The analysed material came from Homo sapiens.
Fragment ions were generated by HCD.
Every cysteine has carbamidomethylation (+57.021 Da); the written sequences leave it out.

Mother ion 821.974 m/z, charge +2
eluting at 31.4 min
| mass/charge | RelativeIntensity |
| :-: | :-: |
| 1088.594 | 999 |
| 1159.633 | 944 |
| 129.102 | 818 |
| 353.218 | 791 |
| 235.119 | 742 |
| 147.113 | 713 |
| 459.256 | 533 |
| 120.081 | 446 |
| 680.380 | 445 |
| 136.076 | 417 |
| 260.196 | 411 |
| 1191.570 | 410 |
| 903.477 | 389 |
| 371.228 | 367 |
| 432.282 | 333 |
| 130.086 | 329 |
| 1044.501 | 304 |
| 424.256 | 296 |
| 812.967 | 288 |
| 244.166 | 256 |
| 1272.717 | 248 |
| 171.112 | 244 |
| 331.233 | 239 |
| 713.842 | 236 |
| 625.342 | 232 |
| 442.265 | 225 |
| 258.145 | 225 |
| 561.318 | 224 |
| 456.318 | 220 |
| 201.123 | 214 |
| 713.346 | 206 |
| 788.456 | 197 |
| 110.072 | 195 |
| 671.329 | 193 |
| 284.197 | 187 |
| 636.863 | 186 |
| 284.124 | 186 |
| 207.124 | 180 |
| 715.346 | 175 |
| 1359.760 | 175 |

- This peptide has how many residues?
  Residue count: 16.

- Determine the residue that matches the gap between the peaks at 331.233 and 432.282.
  With a residue mass of 101.048, threonine (T) matches the gap of 101.049.

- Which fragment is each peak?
  147.113 -> y1, 260.196 -> y2, 331.233 -> y3, 432.282 -> y4, 561.318 -> y5, 788.456 -> y7, 903.477 -> y8, 1088.594 -> y10, 1159.633 -> y11, 1272.717 -> y12, 636.863 -> y12++, 1359.760 -> y13, 680.380 -> y13++, 171.112 -> b2, 284.197 -> b3, 371.228 -> b4, 129.102 -> y1-H2O, 130.086 -> y1-NH3, 353.218 -> b4-H2O, 812.967 -> prec-H2O++, 201.123 -> int. LS, 258.145 -> int. GLS

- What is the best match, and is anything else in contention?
  LGLSLAGKDQVETALK (99%)